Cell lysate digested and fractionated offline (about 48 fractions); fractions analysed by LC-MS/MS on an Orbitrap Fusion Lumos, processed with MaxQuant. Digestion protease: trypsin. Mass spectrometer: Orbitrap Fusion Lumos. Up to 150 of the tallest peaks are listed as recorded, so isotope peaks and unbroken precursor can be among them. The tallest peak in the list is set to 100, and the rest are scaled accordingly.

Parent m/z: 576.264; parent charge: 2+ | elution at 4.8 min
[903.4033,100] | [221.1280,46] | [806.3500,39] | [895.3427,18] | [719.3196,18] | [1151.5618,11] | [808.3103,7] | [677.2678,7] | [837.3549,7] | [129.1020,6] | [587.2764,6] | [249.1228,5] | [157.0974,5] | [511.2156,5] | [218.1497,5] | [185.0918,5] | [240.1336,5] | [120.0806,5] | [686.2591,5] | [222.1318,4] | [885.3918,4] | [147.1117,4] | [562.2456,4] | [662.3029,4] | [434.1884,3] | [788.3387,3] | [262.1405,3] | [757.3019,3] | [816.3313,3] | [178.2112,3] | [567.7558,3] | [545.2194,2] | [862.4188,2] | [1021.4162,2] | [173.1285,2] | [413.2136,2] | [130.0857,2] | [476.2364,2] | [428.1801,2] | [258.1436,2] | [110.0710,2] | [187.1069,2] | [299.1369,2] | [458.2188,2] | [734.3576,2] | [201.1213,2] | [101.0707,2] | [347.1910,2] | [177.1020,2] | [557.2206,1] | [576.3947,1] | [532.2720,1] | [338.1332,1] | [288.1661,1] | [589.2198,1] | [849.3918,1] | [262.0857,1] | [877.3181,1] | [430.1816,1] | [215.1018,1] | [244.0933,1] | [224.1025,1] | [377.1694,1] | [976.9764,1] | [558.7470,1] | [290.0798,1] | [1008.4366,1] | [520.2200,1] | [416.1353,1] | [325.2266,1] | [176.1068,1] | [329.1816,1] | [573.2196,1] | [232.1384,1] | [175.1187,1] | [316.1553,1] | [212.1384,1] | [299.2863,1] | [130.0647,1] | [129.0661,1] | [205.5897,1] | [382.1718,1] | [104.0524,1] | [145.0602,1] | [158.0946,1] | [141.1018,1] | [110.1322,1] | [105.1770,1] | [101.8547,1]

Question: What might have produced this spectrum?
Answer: TFPSGGEEEAK (confidence 0.99)

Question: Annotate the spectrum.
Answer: imm(F) 120.0806, y1-H2O 129.1020, y1-NH3 130.0857, internal-SG 145.0602, y1 147.1117, internal-PS-CO 157.0974, internal-PS 185.0918, y2-NH3 201.1213, y2 218.1497, a2 221.1280, a2 iso1 222.1318, internal-GGE 244.0933, b2 249.1228, internal-PSGG 299.1369, y3-H2O 329.1816, y3 347.1910, internal-PSGGE 428.1801, y4-H2O 458.2188, y4 476.2364, internal-PSGGEE 557.2206, prec-NH3^2 567.7558, y6 662.3029, y7 719.3196, y8-H2O 788.3387, y8 806.3500, y9-H2O 885.3918, y9 903.4033

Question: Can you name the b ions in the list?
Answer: b2.

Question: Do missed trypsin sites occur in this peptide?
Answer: No.

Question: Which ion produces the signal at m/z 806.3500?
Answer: m/z 806.3500 is assigned as y8, that is, the last 8 residues (SGGEEEAK), charge 1+.

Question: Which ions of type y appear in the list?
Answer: y1, y2, y3, y4, y6, y7, y8 and y9.